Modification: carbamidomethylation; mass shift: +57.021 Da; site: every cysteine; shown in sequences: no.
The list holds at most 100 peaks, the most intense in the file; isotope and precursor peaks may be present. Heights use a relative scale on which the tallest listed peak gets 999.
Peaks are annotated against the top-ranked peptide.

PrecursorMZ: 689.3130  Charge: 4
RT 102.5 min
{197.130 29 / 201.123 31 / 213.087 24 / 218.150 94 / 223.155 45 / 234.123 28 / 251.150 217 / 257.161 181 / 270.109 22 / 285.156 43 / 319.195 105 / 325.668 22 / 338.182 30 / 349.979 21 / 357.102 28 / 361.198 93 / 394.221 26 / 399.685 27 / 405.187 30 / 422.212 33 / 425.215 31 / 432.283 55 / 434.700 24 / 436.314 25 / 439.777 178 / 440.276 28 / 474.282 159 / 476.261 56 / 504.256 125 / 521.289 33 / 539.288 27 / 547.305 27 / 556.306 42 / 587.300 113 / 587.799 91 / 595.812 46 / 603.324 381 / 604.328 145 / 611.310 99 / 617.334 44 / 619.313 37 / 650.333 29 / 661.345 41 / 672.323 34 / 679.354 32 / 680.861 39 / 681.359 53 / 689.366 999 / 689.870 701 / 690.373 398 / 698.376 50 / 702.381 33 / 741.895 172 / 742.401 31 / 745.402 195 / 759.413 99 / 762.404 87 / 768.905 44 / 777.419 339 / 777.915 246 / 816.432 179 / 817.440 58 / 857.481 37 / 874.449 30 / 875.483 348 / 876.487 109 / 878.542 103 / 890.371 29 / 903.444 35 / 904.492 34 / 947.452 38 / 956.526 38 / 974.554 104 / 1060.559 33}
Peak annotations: 603.324 (y4); 251.150 (b2); 816.432 (y7); 474.282 (y3); 604.328 (y4 iso1); 504.256 (b5-H2O); 759.413 (y6); 361.198 (y2); 817.440 (y7 iso1); 223.155 (a2); 702.381 (y5); 425.215 (b4); 338.182 (b3); 650.333 (b6); 434.700 (b8^2+); 325.668 (b6^2+)
Leading candidate: LHSSPQM(ox)AAQHNM(ox)VDDGSGGVEIWR (confidence 0.90)
Mods: oxidation on M7 and oxidation on M13 | Calculated monoisotopic mass: 2753.2286 Da | Error: -2.1 ppm | Matched intensity: 22% | Bond coverage: 11 of 24 | Source protein: Scinderin (Scin, Q60604) | Location: 378-402 | Measured neutral mass: 2753.223 Da

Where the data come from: The analysed material came from Mus musculus. The sample: strain: Pkd1 flox/flox; Pax8rtTA; TetOCre; material: primary kidney cell culture; extract: anti-Anks3 immunoprecipitate, 75 kDa gel band. The protease here was trypsin. Instrument used: Q Exactive Plus.